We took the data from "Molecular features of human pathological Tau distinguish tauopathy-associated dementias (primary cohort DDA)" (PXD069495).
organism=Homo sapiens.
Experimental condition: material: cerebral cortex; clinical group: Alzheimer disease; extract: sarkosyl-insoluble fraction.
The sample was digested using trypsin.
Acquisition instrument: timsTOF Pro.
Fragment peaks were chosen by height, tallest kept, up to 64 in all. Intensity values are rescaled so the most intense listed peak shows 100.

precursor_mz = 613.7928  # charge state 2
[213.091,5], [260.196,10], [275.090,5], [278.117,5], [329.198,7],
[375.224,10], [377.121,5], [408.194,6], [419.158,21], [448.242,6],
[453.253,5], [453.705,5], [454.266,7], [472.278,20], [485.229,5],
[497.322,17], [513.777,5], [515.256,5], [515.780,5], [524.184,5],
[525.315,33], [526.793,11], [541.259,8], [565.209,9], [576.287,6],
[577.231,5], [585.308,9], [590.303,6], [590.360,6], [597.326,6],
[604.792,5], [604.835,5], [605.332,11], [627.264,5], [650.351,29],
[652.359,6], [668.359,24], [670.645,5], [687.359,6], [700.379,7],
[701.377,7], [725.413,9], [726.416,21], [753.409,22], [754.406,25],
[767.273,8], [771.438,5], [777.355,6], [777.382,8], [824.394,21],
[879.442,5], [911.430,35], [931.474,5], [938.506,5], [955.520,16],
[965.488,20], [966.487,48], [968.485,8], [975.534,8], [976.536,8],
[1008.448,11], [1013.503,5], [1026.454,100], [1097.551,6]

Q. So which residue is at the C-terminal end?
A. Residue: lysine (K).

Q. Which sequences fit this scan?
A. TVDSC[Propionamide]FQDLK
ID confidence: very strong, 99%
Other candidates: none

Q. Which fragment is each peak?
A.
  260.196 y2+
  375.224 y3+
  650.351 y5+
  824.394 y6+
  911.430 y7+
  1026.454 y8+
  577.231 b5+
  1008.448 y8-H2O+
  604.792 p-H2O++
  524.184 int. DSC[Propionamide]F
  565.209 int. C[Propionamide]FQD